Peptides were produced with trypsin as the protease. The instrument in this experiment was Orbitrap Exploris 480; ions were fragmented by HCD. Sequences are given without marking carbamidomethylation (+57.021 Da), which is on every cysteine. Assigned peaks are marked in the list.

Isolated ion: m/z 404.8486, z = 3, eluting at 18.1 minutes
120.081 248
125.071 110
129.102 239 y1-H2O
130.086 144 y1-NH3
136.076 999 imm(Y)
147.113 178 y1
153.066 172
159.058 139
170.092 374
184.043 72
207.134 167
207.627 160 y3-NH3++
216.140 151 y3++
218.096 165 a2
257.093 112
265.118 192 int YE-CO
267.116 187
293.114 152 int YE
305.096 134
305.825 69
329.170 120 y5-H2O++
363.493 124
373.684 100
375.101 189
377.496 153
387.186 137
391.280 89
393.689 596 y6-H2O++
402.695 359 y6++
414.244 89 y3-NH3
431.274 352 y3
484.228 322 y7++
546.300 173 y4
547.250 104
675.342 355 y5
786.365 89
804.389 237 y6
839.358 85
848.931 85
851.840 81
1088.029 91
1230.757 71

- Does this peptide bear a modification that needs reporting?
  Nope.

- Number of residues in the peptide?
  Length: 9 residues.

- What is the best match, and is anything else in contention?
  NMYEEDQRK (confident)

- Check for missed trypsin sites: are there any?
  The missed-cleavage count is 1, with no cut after R8.